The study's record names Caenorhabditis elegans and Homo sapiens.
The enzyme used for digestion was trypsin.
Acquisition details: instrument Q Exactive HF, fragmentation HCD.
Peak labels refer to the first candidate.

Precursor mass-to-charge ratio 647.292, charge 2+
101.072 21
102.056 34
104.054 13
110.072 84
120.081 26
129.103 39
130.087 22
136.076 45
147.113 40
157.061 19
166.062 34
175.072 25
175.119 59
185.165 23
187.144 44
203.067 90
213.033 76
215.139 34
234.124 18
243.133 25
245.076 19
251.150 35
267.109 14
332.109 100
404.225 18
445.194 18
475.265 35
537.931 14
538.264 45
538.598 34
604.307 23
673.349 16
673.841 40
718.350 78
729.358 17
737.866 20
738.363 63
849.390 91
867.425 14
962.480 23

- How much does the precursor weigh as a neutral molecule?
  1292.569 Da, found by subtracting 1.00728 from the m/z and multiplying the difference by 2.

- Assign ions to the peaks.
  immonium Q 101.072, immonium E 102.056, immonium M 104.054, a2 175.072, y1 175.119, b2 203.067, b3 332.109, y3 404.225, b4 445.194, y4 475.265, y5 604.307, y6 718.350, y7 849.390, y8 962.480

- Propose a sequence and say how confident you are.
  SDELMNEATQR, 99%

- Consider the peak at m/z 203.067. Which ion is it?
  m/z 203.067 = b2; the first 2 residues (SD), charge 1+.

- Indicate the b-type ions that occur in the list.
  b2, b3 and b4.

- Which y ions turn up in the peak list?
  y1, y3, y4, y5, y6, y7 and y8.

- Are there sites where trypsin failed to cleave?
  No, none.